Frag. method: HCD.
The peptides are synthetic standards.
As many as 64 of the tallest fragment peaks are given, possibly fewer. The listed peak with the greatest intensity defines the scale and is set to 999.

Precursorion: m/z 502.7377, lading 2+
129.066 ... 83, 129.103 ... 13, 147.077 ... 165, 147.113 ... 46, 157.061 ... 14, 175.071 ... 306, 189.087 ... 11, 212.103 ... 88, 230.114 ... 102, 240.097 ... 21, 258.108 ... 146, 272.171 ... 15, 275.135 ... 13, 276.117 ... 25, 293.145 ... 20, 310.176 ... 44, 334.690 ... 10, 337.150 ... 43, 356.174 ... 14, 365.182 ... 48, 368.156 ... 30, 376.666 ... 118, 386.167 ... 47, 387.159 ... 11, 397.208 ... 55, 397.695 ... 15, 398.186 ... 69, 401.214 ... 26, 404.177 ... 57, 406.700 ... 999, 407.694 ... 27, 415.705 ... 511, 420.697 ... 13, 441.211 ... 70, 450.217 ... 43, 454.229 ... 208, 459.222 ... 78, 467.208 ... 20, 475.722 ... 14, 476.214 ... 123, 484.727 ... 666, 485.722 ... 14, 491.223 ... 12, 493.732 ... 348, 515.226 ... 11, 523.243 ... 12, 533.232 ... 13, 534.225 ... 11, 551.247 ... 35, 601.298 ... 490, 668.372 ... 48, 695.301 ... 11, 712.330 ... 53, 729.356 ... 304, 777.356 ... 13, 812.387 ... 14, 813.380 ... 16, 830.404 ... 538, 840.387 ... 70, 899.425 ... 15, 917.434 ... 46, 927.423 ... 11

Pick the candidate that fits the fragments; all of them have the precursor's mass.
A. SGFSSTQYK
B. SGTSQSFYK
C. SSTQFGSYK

The answer is SSTQFGSYK, option C. How many b and y ions match? 5 for A, 5 for B and 16 for C.

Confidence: high
Peak labels: y1 = 147.113 | y2 = 310.176 | y3 = 397.208 | y4 = 454.229 | y5 = 601.298 | y6 = 729.356 | y6²⁺ = 365.182 | y7 = 830.404 | y7²⁺ = 415.705 | y8 = 917.434 | y8²⁺ = 459.222 | b2 = 175.071 | b3 = 276.117 | b4 = 404.177 | b5 = 551.247 | b7 = 695.301 | y1-H2O = 129.103 | y6-NH3 = 712.330 | y6-H2O²⁺ = 356.174 | y7-H2O = 812.387 | y7-NH3 = 813.380 | y7-H2O²⁺ = 406.700 | y8-H2O = 899.425 | y8-H2O²⁺ = 450.217 | b2-H2O = 157.061 | b3-H2O = 258.108 | b4-H2O = 386.167 | b5-H2O = 533.232 | b5-NH3 = 534.225 | a2 = 147.077 | prec-H2O²⁺ = 493.732 | int(ST) = 189.087 | int(TQ-H2O) = 212.103 | int(TQ) = 230.114